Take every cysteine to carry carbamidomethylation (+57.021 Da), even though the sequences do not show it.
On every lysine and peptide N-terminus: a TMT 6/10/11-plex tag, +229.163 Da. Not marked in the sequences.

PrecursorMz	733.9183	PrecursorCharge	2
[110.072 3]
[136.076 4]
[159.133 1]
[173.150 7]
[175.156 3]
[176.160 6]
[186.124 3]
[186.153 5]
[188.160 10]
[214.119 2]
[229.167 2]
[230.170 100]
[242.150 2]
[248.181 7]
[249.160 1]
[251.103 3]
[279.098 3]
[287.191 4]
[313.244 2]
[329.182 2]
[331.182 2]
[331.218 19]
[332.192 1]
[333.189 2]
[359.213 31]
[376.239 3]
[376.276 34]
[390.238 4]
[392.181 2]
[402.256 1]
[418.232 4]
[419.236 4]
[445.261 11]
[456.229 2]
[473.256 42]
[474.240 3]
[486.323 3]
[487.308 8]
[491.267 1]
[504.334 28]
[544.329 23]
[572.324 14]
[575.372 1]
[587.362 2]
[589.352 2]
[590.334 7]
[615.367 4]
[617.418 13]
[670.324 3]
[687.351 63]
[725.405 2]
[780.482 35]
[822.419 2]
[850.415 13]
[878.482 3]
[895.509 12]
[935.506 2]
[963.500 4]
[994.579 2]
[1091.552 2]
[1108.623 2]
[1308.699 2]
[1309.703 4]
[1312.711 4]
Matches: {"ENVDYIQK": "near certain"}
Theoretical neutral mass: 1465.8182 Da
Error: +2.6 ppm
Bond coverage: 7 of 7
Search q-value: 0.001
Protein: Merozoite surface protein 9 (MSP9, Q8I5D2)
Species: Plasmodium falciparum
Residues the ladder does not order: none
Annotated peaks: 376.276 [y1] | 504.334 [y2] | 617.418 [y3] | 780.482 [y4] | 895.509 [y5] | 994.579 [y6] | 1108.623 [y7] | 359.213 [b1] | 473.256 [b2] | 572.324 [b3] | 687.351 [b4] | 850.415 [b5] | 963.500 [b6] | 1091.552 [b7] | 486.323 [y2-18] | 487.308 [y2-17] | 878.482 [y5-17] | 456.229 [b2-17] | 670.324 [b4-17] | 331.218 [a1] | 445.261 [a2] | 544.329 [a3] | 822.419 [a5] | 935.506 [a6] | 725.405 [precursor-17^2+] | 186.124 [int(NV-28)] | 214.119 [int(NV)] | 242.150 [int(IQ)] | 251.103 [int(DY-28)] | 279.098 [int(DY)] | 392.181 [int(DYI)] | 136.076 [immonium Y] | 230.170 [intact tag]

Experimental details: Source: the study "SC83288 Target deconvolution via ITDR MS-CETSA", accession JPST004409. The sample was prepared from Plasmodium falciparum. Conditions of this sample: run type: fraction series; material: live cells; treatment: SC83288 dose series and vehicle (DMSO); thermal challenge temperature: 37 °C; TMT channels: 10-point SC83288 concentration range and DMSO; fraction: 8. The protease used was trypsin. The instrument was Q Exactive, and the fragmentation method was HCD.